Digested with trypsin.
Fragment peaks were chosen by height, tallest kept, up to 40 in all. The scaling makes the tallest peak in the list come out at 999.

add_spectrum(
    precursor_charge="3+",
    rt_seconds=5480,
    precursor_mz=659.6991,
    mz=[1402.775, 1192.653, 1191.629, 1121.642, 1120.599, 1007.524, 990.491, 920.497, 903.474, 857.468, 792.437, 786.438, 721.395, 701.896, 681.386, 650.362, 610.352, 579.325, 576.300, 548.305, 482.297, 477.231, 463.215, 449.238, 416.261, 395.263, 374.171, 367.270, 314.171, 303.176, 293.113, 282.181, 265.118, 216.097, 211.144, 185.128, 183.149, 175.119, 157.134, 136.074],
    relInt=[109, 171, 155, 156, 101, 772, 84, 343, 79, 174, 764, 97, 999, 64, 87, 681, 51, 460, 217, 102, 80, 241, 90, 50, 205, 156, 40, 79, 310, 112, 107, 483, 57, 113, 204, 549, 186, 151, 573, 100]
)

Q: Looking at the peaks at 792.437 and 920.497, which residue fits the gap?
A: Gap of 128.060 observed, consistent with residue mass 128.059 for glutamine (Q).

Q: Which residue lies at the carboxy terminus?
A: R (arginine).

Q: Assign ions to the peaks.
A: 175.12: y1 | 303.18: y2 | 416.26: y3 | 579.33: y4 | 650.36: y5 | 721.40: y6 | 792.44: y7 | 920.50: y8 | 1007.52: y9 | 1120.60: y10 | 1191.63: y11 | 185.13: b2 | 314.17: b3 | 477.23: b4 | 576.30: b5 | 786.44: b7 | 857.47: b8 | 903.47: y8-NH3 | 990.49: y9-NH3 | 157.13: a2 | 449.24: a4 | 548.31: a5 | 183.15: int(PL-CO) | 211.14: int(PL) | 216.10: int(SQ) | 265.12: int(EY-CO) | 282.18: int(PLA) | 293.11: int(EY) | 395.26: int(PLAI) | 482.30: int(PLAIS) | 610.35: int(PLAISQ) | 136.07: immonium Y

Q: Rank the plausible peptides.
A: ALEYVPLAISQAAAYIQR - very high, 99%

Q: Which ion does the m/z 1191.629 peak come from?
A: m/z 1191.629: y11, the last 11 residues (AISQAAAYIQR), charge 1+.

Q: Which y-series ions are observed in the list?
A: y1, y2, y3, y4, y5, y6, y7, y8, y9, y10 and y11.